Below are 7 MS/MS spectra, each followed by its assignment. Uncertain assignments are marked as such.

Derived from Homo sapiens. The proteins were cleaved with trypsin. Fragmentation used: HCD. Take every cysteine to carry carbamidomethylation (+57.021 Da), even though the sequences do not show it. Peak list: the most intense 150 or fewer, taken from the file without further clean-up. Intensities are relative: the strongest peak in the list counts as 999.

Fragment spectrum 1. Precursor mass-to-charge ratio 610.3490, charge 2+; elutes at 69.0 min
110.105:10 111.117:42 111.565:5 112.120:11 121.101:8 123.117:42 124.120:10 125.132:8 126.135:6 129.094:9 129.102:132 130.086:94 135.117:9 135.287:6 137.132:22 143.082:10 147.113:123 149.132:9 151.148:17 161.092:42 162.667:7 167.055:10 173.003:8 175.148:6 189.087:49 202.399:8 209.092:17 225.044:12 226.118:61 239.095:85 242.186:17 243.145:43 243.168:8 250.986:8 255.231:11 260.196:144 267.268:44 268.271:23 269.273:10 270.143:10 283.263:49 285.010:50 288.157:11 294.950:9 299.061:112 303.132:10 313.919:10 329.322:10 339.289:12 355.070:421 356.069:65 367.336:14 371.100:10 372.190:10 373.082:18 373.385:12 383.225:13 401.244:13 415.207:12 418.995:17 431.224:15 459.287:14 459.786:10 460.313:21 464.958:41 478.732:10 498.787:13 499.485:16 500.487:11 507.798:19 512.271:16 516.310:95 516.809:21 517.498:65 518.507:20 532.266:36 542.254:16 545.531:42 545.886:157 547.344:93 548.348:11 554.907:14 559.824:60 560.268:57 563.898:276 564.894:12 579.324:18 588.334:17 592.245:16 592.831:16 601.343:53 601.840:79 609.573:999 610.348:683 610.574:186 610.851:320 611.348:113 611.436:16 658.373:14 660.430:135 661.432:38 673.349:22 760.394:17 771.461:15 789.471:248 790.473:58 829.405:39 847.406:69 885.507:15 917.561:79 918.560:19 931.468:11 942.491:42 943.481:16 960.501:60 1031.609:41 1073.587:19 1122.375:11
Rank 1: TSNKEISSILK
Est. probability: 99%
Modifications: none; Error: +1.2 ppm; Protein: Centrosomal protein of 170 kDa protein B (CEP170B, Q9Y4F5)
Marked peaks:
| m/z | ion |
|---|---|
| 129.102 | y1-H2O |
| 130.086 | y1-NH3 |
| 147.113 | y1 |
| 161.092 | a2 |
| 189.087 | b2 |
| 242.186 | y2-H2O |
| 243.145 | int. NK |
| 243.168 | y2-NH3 |
| 260.196 | y2 |
| 270.143 | int. ISS-H2O |
| 288.157 | int. ISS |
| 303.132 | b3 |
| 372.190 | int. NKE |
| 415.207 | b8-H2O²⁺ |
| 431.224 | b4 |
| 459.287 | y8²⁺ |
| 459.786 | y8²⁺+i |
| 460.313 | y4 |
| 507.798 | y9-NH3²⁺ |
| 516.310 | y9²⁺ |
| 516.809 | y9²⁺+i |
| 542.254 | b5-H2O |
| 547.344 | y5 |
| 548.348 | y5+i |
| 559.824 | y10²⁺ |
| 560.268 | b5 |
| 601.343 | precursor-H2O²⁺ |
| 601.840 | precursor-NH3²⁺ |
| 610.348 | precursor²⁺ |
| 610.851 | precursor²⁺+i |
| 611.348 | precursor²⁺+2i |
| 660.430 | y6 |
| 661.432 | y6+i |
| 673.349 | b6 |
| 771.461 | y7-H2O |
| 789.471 | y7 |
| 790.473 | y7+i |
| 829.405 | b8-H2O |
| 847.406 | b8 |
| 917.561 | y8 |
| 918.560 | y8+i |
| 942.491 | b9-H2O |
| 943.481 | b9-NH3 |
| 960.501 | b9 |
| 1031.609 | y9 |
| 1073.587 | b10 |

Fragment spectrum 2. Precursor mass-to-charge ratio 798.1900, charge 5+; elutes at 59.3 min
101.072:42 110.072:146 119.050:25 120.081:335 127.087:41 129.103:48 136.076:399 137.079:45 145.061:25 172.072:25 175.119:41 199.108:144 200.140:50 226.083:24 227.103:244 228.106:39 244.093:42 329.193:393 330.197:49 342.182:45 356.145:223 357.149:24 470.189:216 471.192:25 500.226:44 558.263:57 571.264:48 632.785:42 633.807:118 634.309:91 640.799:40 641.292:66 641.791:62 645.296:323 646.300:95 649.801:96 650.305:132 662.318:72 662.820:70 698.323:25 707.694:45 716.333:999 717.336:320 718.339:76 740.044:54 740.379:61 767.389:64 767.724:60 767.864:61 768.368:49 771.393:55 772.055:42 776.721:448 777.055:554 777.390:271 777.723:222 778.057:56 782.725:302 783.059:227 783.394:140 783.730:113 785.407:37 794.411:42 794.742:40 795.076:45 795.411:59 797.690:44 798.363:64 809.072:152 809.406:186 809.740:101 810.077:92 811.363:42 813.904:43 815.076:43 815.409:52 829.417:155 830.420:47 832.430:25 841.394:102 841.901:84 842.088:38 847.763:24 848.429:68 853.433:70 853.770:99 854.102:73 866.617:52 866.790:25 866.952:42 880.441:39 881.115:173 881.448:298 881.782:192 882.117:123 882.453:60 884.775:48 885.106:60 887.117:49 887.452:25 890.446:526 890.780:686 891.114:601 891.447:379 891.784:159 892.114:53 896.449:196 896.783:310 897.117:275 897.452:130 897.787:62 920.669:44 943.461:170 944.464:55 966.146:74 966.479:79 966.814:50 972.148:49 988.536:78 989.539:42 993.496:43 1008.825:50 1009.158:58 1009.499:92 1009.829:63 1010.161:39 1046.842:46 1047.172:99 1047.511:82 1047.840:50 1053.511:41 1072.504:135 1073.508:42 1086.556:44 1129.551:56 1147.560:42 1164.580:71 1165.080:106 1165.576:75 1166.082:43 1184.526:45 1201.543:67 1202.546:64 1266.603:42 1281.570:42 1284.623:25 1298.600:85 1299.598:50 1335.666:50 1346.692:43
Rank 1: EPGPHALGM(+15.99)SGLHGPNFPGPRGPAPPFPEENIASNDGPR
Est. probability: 80%
Marked peaks:
| m/z | ion |
|---|---|
| 110.072 | imm(H) |
| 120.081 | imm(F) |
| 145.061 | int. SG |
| 175.119 | y1 |
| 199.108 | a2 |
| 226.083 | int. EN-H2O |
| 227.103 | b2 |
| 228.106 | b2+i |
| 244.093 | int. EN |
| 329.193 | y3 |
| 330.197 | y3+i |
| 342.182 | int. PPF |
| 356.145 | int. PEE |
| 357.149 | int. PEE+i |
| 470.189 | int. PEEN |
| 471.192 | int. PEEN+i |
| 500.226 | b5-H2O |
| 558.263 | y5 |
| 571.264 | b6-H2O |
| 640.799 | y12-H2O²⁺ |
| 641.292 | y12-NH3²⁺ |
| 641.791 | y12-NH3²⁺+i |
| 645.296 | y6 |
| 646.300 | y6+i |
| 649.801 | y12²⁺ |
| 650.305 | y12²⁺+i |
| 698.323 | y7-H2O |
| 716.333 | y7 |
| 717.336 | y7+i |
| 718.339 | y7+2i |
| 829.417 | y8 |
| 830.420 | y8+i |
| 943.461 | y9 |
| 944.464 | y9+i |
| 1072.504 | y10 |
| 1073.508 | y10+i |
| 1184.526 | y11-NH3 |
| 1201.543 | y11 |
| 1202.546 | y11+i |
| 1281.570 | y12-NH3 |
| 1298.600 | y12 |
| 1299.598 | y12+i |

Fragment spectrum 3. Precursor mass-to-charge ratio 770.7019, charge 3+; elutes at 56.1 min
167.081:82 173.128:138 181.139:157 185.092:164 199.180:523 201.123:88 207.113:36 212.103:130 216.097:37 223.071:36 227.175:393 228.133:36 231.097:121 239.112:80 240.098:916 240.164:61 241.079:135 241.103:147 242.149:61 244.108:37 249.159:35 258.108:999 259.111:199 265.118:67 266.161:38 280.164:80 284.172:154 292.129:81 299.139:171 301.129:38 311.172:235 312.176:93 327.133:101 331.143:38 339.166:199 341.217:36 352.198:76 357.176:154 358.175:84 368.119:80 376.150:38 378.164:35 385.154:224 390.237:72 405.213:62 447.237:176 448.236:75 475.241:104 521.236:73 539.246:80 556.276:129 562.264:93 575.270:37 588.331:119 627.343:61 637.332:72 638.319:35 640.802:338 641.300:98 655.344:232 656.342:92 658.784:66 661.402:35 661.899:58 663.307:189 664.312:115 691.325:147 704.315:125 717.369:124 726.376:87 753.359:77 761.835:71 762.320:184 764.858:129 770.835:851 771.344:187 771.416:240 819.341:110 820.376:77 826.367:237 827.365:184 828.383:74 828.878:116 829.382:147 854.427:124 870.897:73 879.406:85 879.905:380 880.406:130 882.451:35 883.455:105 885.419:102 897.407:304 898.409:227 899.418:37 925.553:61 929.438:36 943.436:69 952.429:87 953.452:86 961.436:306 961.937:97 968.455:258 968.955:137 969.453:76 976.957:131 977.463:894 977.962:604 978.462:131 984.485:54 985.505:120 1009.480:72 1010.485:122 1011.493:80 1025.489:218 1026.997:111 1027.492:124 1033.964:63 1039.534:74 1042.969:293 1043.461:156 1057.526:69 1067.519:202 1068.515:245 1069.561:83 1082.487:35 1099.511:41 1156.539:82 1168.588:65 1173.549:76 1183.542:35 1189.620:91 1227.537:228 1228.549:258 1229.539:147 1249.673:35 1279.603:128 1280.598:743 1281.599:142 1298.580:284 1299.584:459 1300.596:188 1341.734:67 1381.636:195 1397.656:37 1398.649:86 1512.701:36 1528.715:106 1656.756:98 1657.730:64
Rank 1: EQVPSLGSNVACGLAYTDYHK at M+1
Est. probability: 45%
Other possibilities: EQVPSLGSN(+0.98)VACGLAYTDYHK (confidence 45%)
The 1 Da shift has two readings: isotope or deamidation.
Protein: 2-hydroxyacyl-CoA lyase 2 (ILVBL, A1L0T0)
Marked peaks for the leading candidate:
| m/z | ion |
|---|---|
| 240.098 | b2-H2O |
| 241.079 | b2-NH3 |
| 241.103 | b2-H2O+i |
| 242.149 | int. GLA |
| 258.108 | b2 |
| 259.111 | b2+i |
| 266.161 | y2-H2O |
| 284.172 | y2 |
| 331.143 | int. VAC |
| 339.166 | b3-H2O |
| 357.176 | b3 |
| 405.213 | int. GLAY |
| 447.237 | y3 |
| 448.236 | y3+i |
| 562.264 | y4 |
| 640.802 | y11-H2O²⁺ |
| 641.300 | y11-H2O²⁺+i |
| 663.307 | y5 |
| 664.312 | y5+i |
| 826.367 | y6 |
| 827.365 | y6+i |
| 828.383 | y15²⁺ |
| 828.878 | y15²⁺+i |
| 829.382 | y15²⁺+2i |
| 879.406 | y7-H2O |
| 880.406 | y7-H2O+i |
| 897.407 | y7 |
| 898.409 | y7+i |
| 899.418 | y7+2i |
| 968.455 | y18-NH3²⁺ |
| 968.955 | y18-NH3²⁺+i |
| 969.453 | y18-NH3²⁺+2i |
| 976.957 | y18²⁺ |
| 977.463 | y18²⁺+i |
| 977.962 | y18²⁺+2i |
| 978.462 | y18²⁺+3i |
| 1010.485 | y8 |
| 1011.493 | y8+i |
| 1067.519 | y9 |
| 1068.515 | y9+i |
| 1227.537 | y10 |
| 1228.549 | y10+i |
| 1280.598 | y11-H2O |
| 1281.599 | y11-H2O+i |
| 1298.580 | y11 |
| 1299.584 | b13 |
| 1300.596 | b13+i |
| 1397.656 | y12 |
| 1398.649 | y12+i |

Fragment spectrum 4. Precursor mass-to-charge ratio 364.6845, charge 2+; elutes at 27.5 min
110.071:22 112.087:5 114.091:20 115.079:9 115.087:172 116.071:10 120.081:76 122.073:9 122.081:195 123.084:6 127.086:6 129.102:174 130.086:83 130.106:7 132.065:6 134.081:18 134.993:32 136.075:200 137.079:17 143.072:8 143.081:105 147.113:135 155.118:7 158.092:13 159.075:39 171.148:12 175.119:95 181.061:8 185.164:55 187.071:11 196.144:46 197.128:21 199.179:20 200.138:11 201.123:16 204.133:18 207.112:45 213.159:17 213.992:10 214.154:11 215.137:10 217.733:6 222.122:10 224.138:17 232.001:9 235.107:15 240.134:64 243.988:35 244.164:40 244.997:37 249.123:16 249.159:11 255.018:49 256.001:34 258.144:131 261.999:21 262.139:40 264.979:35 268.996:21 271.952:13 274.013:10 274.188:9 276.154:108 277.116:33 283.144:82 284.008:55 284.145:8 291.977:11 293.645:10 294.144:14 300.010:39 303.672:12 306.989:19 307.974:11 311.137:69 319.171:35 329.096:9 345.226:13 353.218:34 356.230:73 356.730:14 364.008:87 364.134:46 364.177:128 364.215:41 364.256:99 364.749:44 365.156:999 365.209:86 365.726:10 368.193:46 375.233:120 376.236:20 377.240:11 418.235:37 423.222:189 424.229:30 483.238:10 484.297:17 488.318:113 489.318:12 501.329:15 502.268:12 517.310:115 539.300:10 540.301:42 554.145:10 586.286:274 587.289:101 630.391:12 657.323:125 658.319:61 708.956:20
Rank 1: AAYFEK
Est. probability: 98%
Modifications: none; Error: +0.5 ppm; Protein: Pre-mRNA-processing factor 6 (PRPF6, O94906)
Marked peaks:
| m/z | ion |
|---|---|
| 115.087 | a2 |
| 120.081 | imm(F) |
| 129.102 | y1-H2O |
| 130.086 | y1-NH3 |
| 130.106 | y1-H2O+i |
| 136.075 | imm(Y) |
| 137.079 | imm(Y)+i |
| 143.081 | b2 |
| 147.113 | y1 |
| 258.144 | y2-H2O |
| 276.154 | y2 |
| 293.645 | y4²⁺ |
| 423.222 | y3 |
| 424.229 | y3+i |
| 586.286 | y4 |
| 587.289 | y4+i |
| 657.323 | y5 |

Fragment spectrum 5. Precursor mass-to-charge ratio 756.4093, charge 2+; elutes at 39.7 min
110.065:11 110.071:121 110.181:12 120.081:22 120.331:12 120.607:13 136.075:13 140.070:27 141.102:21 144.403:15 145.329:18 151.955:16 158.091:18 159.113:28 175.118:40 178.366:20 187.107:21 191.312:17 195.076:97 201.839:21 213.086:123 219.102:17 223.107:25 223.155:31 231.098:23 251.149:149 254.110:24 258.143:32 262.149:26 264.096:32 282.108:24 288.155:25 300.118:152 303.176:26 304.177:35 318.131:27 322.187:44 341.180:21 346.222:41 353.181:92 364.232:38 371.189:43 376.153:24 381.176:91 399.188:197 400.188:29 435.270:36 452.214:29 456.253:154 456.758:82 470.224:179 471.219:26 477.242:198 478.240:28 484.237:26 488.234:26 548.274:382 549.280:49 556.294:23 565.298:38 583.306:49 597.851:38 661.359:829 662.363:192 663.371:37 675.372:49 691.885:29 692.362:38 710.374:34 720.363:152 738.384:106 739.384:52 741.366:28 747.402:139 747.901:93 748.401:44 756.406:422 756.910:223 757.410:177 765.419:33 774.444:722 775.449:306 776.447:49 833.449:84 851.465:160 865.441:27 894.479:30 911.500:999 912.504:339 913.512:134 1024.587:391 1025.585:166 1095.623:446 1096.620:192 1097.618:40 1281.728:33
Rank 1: ETSVALHLIATNSR
Est. probability: 99%
Modifications: none; Error: -4.2 ppm; Protein: E3 ubiquitin-protein ligase parkin (PRKN, O60260)
Marked peaks:
| m/z | ion |
|---|---|
| 110.071 | imm(H) |
| 158.091 | y1-NH3 |
| 159.113 | int. SV-CO |
| 175.118 | y1 |
| 187.107 | int. SV |
| 213.086 | b2-H2O |
| 223.155 | int. LH-CO |
| 231.098 | b2 |
| 251.149 | int. LH |
| 258.143 | int. SVA |
| 262.149 | y2 |
| 288.155 | int. TSV |
| 300.118 | b3-H2O |
| 318.131 | b3 |
| 322.187 | int. ALH |
| 364.232 | int. LHL |
| 399.188 | b4-H2O |
| 400.188 | b4-H2O+i |
| 435.270 | int. ALHL |
| 456.253 | y8²⁺ |
| 456.758 | y8²⁺+i |
| 470.224 | b5-H2O |
| 477.242 | y4 |
| 478.240 | y4+i |
| 488.234 | b5 |
| 548.274 | y5 |
| 549.280 | y5+i |
| 583.306 | b6-H2O |
| 597.851 | y11²⁺ |
| 661.359 | y6 |
| 662.363 | y6+i |
| 663.371 | y6+2i |
| 691.885 | y13²⁺ |
| 720.363 | b7-H2O |
| 738.384 | b7 |
| 739.384 | b7+i |
| 747.402 | precursor-H2O²⁺ |
| 747.901 | precursor-H2O²⁺+i |
| 748.401 | precursor-H2O²⁺+2i |
| 756.406 | precursor²⁺ |
| 756.910 | precursor²⁺+i |
| 757.410 | precursor²⁺+2i |
| 774.444 | y7 |
| 775.449 | y7+i |
| 776.447 | y7+2i |
| 833.449 | b8-H2O |
| 851.465 | b8 |
| 894.479 | y8-NH3 |
| 911.500 | y8 |
| 912.504 | y8+i |
| 913.512 | y8+2i |
| 1024.587 | y9 |
| 1025.585 | y9+i |
| 1095.623 | y10 |
| 1096.620 | y10+i |
| 1097.618 | y10+2i |
| 1281.728 | y12 |

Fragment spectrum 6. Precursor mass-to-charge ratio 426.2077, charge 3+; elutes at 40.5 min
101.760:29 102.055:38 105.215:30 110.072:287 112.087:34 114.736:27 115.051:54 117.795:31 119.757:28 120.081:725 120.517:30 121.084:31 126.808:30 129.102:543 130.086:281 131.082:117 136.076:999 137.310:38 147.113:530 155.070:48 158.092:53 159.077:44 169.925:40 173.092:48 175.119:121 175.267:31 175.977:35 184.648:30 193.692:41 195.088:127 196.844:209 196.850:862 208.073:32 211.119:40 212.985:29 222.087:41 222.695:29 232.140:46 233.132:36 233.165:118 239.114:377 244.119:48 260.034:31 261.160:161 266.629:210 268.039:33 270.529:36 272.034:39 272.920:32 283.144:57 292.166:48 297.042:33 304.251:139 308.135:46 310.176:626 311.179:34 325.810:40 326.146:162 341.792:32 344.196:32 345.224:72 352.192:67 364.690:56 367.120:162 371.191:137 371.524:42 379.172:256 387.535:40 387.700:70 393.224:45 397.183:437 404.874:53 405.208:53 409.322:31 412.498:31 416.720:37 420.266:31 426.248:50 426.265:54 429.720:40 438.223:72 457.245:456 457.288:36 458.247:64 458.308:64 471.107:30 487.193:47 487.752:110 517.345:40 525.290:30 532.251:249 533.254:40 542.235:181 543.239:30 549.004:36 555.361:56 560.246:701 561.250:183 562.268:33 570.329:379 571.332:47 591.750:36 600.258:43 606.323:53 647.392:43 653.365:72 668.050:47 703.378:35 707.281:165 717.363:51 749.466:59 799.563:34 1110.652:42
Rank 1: THSAYM(+15.99)LFYK
Est. probability: 99%
Modifications: oxidation on M6; Error: +4.3 ppm; Protein: Ubiquitin carboxyl-terminal hydrolase 34 (USP34, Q70CQ2)
Marked peaks:
| m/z | ion |
|---|---|
| 110.072 | imm(H) |
| 120.081 | imm(F) |
| 121.084 | imm(F)+i |
| 129.102 | y1-H2O |
| 130.086 | y1-NH3 |
| 131.082 | int. SA-CO |
| 136.076 | imm(Y) |
| 147.113 | y1 |
| 159.077 | int. SA |
| 211.119 | a2 |
| 233.165 | int. LF-CO |
| 239.114 | b2 |
| 261.160 | int. LF |
| 292.166 | y2-H2O |
| 308.135 | b3-H2O |
| 310.176 | y2 |
| 311.179 | y2+i |
| 326.146 | b3 |
| 379.172 | b4-H2O |
| 397.183 | b4 |
| 404.874 | precursor-CH4SO³⁺ |
| 405.208 | precursor-CH4SO³⁺+i |
| 457.245 | y3 |
| 458.247 | y3+i |
| 532.251 | a5 |
| 533.254 | a5+i |
| 542.235 | b5-H2O |
| 543.239 | b5-H2O+i |
| 560.246 | b5 |
| 561.250 | b5+i |
| 570.329 | y4 |
| 571.332 | y4+i |
| 653.365 | y5-CH4SO |
| 707.281 | b6 |
| 717.363 | y5 |

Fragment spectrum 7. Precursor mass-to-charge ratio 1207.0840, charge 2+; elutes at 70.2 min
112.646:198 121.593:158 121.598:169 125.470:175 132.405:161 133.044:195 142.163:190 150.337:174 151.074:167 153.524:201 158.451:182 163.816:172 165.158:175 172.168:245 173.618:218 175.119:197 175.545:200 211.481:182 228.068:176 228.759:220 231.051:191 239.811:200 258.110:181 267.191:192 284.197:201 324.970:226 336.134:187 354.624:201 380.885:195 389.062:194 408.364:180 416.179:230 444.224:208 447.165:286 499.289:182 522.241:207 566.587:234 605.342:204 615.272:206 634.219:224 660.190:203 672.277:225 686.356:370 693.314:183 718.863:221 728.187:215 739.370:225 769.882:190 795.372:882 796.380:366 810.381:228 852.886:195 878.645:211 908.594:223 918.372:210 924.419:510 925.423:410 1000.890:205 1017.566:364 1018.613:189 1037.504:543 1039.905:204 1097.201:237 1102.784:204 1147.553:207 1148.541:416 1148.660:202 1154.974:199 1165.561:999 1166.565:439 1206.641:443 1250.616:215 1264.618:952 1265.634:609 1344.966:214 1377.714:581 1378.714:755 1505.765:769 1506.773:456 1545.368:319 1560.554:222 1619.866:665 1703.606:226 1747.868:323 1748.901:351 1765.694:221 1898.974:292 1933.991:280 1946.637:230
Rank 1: AFCTGQELQLVQLEGGGGAGTYR at M+1
Est. probability: 90%
Modifications: only the fixed ones; Protein: EH domain-binding protein 1-like protein 1 (EHBP1L1, Q8N3D4)
Marked peaks:
| m/z | ion |
|---|---|
| 133.044 | imm(C(cam)) |
| 175.119 | y1 |
| 416.179 | int. TGQE |
| 447.165 | int. CTGQ |
| 795.372 | y9 |
| 796.380 | y9+i |
| 924.419 | y10 |
| 925.423 | y10+i |
| 1037.504 | y11 |
| 1147.553 | y12-H2O |
| 1148.541 | b10 |
| 1165.561 | y12 |
| 1166.565 | y12+i |
| 1264.618 | y13 |
| 1377.714 | y14 |
| 1378.714 | y14+i |
| 1505.765 | y15 |
| 1506.773 | y15+i |